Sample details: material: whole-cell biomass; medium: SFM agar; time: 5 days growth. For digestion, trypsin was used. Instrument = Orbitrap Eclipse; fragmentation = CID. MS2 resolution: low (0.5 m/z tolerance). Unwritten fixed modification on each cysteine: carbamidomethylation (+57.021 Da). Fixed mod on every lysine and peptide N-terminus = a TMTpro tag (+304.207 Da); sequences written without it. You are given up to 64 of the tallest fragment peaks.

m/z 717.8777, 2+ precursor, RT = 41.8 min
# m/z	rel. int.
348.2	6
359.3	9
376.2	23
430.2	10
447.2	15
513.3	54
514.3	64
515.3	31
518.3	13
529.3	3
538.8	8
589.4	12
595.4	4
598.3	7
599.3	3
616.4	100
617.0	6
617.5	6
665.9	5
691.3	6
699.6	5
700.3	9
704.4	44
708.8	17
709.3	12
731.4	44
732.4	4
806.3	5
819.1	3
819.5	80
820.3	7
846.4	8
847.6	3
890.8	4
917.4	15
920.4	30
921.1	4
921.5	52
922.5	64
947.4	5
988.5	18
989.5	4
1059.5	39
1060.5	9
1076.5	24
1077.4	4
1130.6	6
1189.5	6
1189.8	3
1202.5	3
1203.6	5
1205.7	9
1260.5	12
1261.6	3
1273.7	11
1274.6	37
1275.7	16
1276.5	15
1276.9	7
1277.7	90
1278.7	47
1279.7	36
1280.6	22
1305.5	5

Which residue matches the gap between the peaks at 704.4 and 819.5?
With a residue mass of 115.0, aspartate (D) matches the gap of 115.1.

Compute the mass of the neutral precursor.
From (m/z − 1.00728) × 2 we get 1433.741 Da.

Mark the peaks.
359.3 -> y3 +IAR, 616.4 -> y5 +QE, 731.4 -> y6 +D, 846.4 -> y7 +D, 917.4 -> y8 +A, 988.5 -> y9 +A, 1059.5 -> y10 +A, 376.2 -> b1 +A, 447.2 -> b2 +A, 518.3 -> b3 +A, 589.4 -> b4 +A, 704.4 -> b5 +D, 819.5 -> b6 +D, 947.4 -> b7 +Q, 1076.5 -> b8 +E, 1189.5 -> b9 +I, 1260.5 -> b10 +A, 598.3 -> y5-H2O, 430.2 -> b2-NH3, 348.2 -> a1, 708.8 -> precursor-H2O(2+), 732.4 -> y6 M+1, 820.3 -> b6 M+1, 989.5 -> y9 M+1, 1060.5 -> y10 M+1, 1077.4 -> b8 M+1, 1261.6 -> b10 M+1

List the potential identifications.
AAAADDQEIAR, 99%

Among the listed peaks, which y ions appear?
y3, y5, y6, y7, y8, y9 and y10.

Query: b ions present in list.
b1, b2, b3, b4, b5, b6, b7, b8, b9 and b10.

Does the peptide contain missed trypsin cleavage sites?
Count: 0.

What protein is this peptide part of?
Probable helicase HelY (KY5_1432c, A0A291Q3V7), residues 683 to 693.